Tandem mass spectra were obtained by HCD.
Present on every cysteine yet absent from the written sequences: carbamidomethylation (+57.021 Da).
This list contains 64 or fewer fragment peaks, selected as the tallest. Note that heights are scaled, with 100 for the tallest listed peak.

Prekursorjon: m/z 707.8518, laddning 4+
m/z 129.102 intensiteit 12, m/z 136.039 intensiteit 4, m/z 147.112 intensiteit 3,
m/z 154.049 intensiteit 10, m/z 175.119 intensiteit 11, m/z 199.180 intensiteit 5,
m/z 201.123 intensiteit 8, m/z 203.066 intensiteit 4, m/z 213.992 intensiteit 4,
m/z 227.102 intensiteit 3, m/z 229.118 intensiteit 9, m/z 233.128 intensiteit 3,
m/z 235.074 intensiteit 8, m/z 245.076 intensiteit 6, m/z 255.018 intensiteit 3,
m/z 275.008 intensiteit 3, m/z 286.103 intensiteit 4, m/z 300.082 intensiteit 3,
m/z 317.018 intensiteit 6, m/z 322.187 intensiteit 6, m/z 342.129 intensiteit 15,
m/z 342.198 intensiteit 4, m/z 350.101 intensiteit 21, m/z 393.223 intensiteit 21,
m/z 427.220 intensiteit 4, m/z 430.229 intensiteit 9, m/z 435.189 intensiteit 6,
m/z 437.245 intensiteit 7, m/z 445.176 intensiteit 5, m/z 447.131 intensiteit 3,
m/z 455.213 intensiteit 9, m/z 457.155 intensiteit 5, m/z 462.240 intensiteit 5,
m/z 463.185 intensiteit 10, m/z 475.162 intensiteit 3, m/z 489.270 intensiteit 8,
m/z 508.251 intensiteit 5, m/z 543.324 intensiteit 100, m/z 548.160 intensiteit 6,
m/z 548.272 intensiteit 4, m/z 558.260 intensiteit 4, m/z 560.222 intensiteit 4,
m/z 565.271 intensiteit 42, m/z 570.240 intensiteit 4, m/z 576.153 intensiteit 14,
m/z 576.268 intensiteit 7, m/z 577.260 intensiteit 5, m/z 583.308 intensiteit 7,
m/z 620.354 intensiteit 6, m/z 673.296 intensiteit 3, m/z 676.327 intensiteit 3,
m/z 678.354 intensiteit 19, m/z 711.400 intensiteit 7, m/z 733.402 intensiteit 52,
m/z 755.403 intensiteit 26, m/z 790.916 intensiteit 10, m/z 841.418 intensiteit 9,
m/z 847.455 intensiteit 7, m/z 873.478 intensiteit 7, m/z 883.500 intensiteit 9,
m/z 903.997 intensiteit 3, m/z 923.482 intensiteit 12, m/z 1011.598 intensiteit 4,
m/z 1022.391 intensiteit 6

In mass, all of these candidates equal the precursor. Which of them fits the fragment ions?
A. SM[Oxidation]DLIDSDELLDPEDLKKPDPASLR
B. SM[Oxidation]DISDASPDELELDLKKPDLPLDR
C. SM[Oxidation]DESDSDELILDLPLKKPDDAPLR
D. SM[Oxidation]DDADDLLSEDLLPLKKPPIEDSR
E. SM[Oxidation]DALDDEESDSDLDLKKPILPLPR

The answer is A.

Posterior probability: 99%
Fragment matches: 175.119 is y1, 201.123 is internal-SL, 203.066 is internal-DS, 227.102 is internal-PE, 229.118 is internal-DL, 235.074 is b2, 245.076 is internal-DE, 286.103 is b3-CH4SO, 342.129 is internal-DPE, 350.101 is b3, 435.189 is a4, 445.176 is b4-H2O, 447.131 is internal-DSDE, 455.213 is internal-LDPE, 457.155 is internal-DPED, 463.185 is b4, 489.270 is y13³⁺, 543.324 is y5, 548.272 is a5, 558.260 is b5-H2O, 576.268 is b5, 583.308 is internal-PEDLK, 620.354 is y11²⁺, 711.400 is internal-PEDLKK, 733.402 is y13²⁺, 755.403 is y7, 790.916 is y14²⁺, 847.455 is y15²⁺, 883.500 is y8, 903.997 is y16²⁺, 1011.598 is y9, 1022.391 is b9